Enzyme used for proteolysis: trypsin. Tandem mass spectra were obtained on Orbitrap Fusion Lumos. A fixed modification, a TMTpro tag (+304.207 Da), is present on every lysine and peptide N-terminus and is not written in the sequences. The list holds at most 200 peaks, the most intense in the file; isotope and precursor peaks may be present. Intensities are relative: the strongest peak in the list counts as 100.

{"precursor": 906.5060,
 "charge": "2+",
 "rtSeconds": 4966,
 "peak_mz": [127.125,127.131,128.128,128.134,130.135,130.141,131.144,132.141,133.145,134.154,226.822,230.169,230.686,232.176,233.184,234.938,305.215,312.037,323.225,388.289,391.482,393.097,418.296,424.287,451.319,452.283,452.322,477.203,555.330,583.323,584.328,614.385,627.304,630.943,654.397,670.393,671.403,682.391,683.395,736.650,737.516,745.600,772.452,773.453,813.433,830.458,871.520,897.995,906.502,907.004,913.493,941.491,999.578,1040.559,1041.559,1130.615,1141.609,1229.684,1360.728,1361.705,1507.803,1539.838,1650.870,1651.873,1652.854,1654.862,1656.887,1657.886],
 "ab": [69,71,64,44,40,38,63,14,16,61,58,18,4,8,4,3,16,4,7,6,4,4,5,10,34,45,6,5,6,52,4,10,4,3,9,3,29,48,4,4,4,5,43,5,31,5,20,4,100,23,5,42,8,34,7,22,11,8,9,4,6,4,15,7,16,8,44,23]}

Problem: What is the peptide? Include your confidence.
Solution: FMVMQVTGYK
Estimated probability: 99%

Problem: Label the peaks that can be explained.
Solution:
127.13,reporter ion
127.13,reporter ion
128.13,reporter ion
128.13,reporter ion
130.14,reporter ion
130.14,reporter ion
131.14,reporter ion
132.14,reporter ion
133.15,reporter ion
134.15,reporter ion
305.22,whole tag
424.29,a1
451.32,y1
452.28,b1
452.32,y1 isotope
555.33,a2
583.32,b2
584.33,b2 isotope
614.39,y2
654.40,a3
671.40,y3
682.39,b3
683.40,b3 isotope
772.45,y4
773.45,y4 isotope
813.43,b4
871.52,y5
898.00,precursor-17^2
906.50,precursor^2
907.00,precursor^2 isotope
913.49,a5
941.49,b5
999.58,y6
1040.56,b6
1041.56,b6 isotope
1130.62,y7
1141.61,b7
1229.68,y8
1360.73,y9

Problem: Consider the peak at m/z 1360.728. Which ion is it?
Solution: m/z 1360.728: y9, the last 9 residues (MVMQVTGYK), charge 1+.

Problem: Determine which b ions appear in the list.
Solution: b1, b2, b3, b4, b5, b6 and b7.